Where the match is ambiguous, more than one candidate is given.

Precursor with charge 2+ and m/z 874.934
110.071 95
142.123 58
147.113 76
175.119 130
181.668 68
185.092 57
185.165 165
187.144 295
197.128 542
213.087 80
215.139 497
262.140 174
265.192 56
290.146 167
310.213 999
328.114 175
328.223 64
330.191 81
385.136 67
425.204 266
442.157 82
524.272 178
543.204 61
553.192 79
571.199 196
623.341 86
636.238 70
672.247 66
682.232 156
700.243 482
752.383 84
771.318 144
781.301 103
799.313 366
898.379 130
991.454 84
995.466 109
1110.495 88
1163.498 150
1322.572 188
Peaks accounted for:
147.11: y1 +K
262.14: y2 +D
425.20: y3 +Y
524.27: y4 +V
623.34: y5 +V
752.38: y6 +E
995.47: y9 +GGE
1110.50: y10 +D
1322.57: y12 +PD
215.14: b2 +IT
328.22: b3 +I
197.13: b2-H2O
310.21: b3-H2O
187.14: a2
185.09: internal PD-CO
213.09: internal PD
328.11: internal PDD
385.14: internal PDDG
442.16: internal PDDGG
571.20: internal PDDGGE
Interpretation: ITIVPDDGGEEVVYDK
Estimated probability: 99%
Modified residues: none
Matched intensity: 61%
Backbone bonds with an ion: 11 of 15
Protein: DNA-directed RNA polymerase subunit beta' (rpoC, P9WGY7)
Position in protein: 1064-1079
Taxon: Mycobacterium tuberculosis

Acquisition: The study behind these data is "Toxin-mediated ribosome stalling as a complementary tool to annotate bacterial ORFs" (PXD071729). The sample comes from Mycobacterium tuberculosis H37Rv. Enzyme: trypsin. The measurements were made on Orbitrap Eclipse.